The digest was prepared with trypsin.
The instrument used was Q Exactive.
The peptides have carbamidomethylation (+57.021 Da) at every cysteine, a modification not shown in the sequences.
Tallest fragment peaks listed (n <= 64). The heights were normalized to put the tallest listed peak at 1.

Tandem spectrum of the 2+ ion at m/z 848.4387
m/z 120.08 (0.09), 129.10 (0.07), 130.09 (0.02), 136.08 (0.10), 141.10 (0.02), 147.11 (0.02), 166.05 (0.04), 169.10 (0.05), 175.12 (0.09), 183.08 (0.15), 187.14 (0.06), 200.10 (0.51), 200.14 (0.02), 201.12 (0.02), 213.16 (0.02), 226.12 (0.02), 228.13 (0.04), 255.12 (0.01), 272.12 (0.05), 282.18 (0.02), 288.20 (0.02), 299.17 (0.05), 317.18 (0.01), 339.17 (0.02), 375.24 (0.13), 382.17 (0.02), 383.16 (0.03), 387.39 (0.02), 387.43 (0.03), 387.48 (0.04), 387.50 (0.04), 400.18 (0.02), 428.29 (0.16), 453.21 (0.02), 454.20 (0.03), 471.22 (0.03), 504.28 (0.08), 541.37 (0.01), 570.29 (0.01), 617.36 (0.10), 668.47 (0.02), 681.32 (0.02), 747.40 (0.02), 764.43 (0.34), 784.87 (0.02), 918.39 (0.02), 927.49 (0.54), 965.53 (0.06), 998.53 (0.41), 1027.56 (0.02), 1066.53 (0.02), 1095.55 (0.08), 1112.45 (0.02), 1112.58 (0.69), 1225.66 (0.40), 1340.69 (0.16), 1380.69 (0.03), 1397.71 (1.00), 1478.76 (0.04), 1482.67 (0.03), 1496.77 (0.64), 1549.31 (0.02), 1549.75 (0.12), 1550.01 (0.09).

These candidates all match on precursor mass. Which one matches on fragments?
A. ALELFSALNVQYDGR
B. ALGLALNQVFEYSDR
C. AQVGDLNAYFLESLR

AQVGDLNAYFLESLR, choice C.

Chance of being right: 99%
Peak assignments:
imm F	120.08
imm Y	136.08
y1	175.12
b2-NH3	183.08
b2	200.10
internal QV-CO	200.14
internal SL	201.12
internal QV	228.13
internal VGD	272.12
y2	288.20
b3	299.17
b4-NH3	339.17
y3	375.24
internal AYF	382.17
internal QVGD	400.18
b5-H2O	453.21
b5-NH3	454.20
b5	471.22
y4	504.28
y5	617.36
b7-NH3	681.32
y6-NH3	747.40
y6	764.43
y7	927.49
y8	998.53
y9-NH3	1095.55
y9	1112.58
y10	1225.66
y11	1340.69
y12-NH3	1380.69
y12	1397.71
y13-H2O	1478.76
y13	1496.77